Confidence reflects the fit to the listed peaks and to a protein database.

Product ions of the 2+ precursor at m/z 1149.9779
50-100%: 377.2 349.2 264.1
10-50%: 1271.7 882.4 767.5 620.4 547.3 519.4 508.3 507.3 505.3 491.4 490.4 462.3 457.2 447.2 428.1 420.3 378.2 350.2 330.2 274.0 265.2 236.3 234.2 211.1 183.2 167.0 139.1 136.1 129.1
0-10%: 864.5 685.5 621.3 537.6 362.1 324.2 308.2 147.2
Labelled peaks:
129.1,y1-H2O
136.1,imm(Y)
147.2,y1
167.0,b2-H3PO4
234.2,y2
264.1,b3-H3PO4
349.2,y3
350.2,y3 iso1
362.1,b3
377.2,b4-H3PO4
378.2,b4-H3PO4 iso1
420.3,y4
447.2,a4
457.2,b4-H2O
490.4,b5-H3PO4
507.3,y5
508.3,y5 iso1
547.3,b6-H3PO4
620.4,y6
621.3,y6 iso1
767.5,y7
882.4,y8
1271.7,y11
Peptide call: S(+79.97)PPLLGSES(+79.97)PYEDFLSADSK, 80%; or S(+79.97)PPLLGS(+79.97)ESPYEDFLSADSK, 15%
The fragments leave the site open.
Source protein: Microtubule-associated protein 1B (Map1b, P14873)
Position in protein: 1395-1414
Measured neutral mass: 2297.941 Da

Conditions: This one is from Mus musculus. Spectra were acquired on Orbitrap Fusion Lumos. Fragment masses are of low resolution, good to about 0.5 m/z.